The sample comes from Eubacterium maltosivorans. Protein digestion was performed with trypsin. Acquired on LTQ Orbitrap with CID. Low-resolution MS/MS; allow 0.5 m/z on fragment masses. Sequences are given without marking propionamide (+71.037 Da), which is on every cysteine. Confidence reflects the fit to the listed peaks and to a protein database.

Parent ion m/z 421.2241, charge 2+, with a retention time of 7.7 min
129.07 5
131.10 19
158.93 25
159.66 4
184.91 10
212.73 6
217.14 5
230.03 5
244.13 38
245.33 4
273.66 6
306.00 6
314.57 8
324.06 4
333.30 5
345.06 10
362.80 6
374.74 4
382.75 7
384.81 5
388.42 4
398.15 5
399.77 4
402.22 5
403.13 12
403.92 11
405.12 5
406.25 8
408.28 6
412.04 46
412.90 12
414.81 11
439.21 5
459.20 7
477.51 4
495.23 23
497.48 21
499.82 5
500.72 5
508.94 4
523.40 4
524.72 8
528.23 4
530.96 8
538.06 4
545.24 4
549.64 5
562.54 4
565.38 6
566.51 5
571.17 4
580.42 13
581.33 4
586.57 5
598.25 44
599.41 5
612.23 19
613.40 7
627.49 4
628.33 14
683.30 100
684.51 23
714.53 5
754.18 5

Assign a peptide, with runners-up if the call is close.
SAADGPVPK (99%)

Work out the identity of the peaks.
129.07 = y1-H2O+, 131.10 = a2+, 158.93 = b2+, 230.03 = b3+, 244.13 = y2+, 345.06 = b4+, 402.22 = b5+, 412.04 = precursor-H2O++, 598.25 = b7+, 599.41 = b7+ isotope, 612.23 = y6+, 613.40 = y6+ isotope, 683.30 = y7+

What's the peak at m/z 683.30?
You are looking at y7+ at m/z 683.30, which corresponds to the last 7 residues (ADGPVPK), charge 1+.

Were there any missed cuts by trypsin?
Zero.

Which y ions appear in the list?
y2, y6 and y7.